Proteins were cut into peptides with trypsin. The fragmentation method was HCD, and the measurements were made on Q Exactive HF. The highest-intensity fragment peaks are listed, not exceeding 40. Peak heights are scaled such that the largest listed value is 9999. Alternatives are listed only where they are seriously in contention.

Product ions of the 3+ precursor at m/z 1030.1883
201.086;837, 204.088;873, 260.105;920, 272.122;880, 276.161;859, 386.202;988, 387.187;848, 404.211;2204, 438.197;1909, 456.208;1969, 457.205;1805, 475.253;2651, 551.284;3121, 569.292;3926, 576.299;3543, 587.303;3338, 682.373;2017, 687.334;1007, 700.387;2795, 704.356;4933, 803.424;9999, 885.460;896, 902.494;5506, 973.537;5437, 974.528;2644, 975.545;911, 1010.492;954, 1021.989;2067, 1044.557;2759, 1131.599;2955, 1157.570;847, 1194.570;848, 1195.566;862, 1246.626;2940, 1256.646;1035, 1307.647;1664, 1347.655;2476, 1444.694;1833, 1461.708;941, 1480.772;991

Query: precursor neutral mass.
Subtract 1.00728 from the m/z and multiply the result by 3: 3087.543 Da.

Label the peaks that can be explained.
404.211 [y3], 475.253 [y4], 576.299 [y5], 704.356 [y6], 803.424 [y7], 902.494 [y8], 973.537 [y9], 1044.557 [y10], 1131.599 [y11], 1246.626 [y12], 1347.655 [y13], 1461.708 [y14], 201.086 [b2], 272.122 [b3], 587.303 [b6], 700.387 [b7], 885.460 [b9], 386.202 [y3-H2O], 387.187 [y3-NH3], 687.334 [y6-NH3], 1444.694 [y14-NH3], 1157.570 [y22-H2O(2+)], 456.208 [b5-H2O], 569.292 [b6-H2O], 682.373 [b7-H2O], 260.105 [internal MQ]

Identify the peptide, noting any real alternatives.
EAATTLIGQGVDVLMQNTDSAAVVQTAQEK
Match confidence: 99%